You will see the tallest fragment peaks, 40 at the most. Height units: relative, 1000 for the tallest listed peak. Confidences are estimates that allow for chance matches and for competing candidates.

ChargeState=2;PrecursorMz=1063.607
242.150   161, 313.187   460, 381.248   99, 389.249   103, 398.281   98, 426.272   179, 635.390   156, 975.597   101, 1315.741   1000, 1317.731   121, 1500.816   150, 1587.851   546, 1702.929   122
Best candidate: IGAIAISGQPQDQVIFVTLR [90%]
Chemical formula: C96H160N26O28; Calculated monoisotopic mass: 2125.1895 Da; Share of listed intensity explained: 87%; Bonds covered: 8 of 19; Protein: Uncharacterized protein (BruAb1_0525, Q57EM0); Position in protein: 97-116; Taxon: Brucella abortus; Order not fixed by the main ion series: I1-A3, I4-A5, G8-Q9, P10-D12, Q13-I15, F16-V17, T18-R20
Interpreted peaks: 389.25 = y3, 635.39 = y5, 975.60 = y8, 1315.74 = y11, 1500.82 = y13, 1587.85 = y14, 242.15 = b3, 426.27 = b5, 313.19 = internal-GAIA

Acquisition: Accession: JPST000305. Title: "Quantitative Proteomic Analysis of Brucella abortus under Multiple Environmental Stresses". The sample was sourced from Brucella abortus. Experimental condition: strain: 104-M; material: cells. Digest: trypsin. Analysis was carried out on Q Exactive.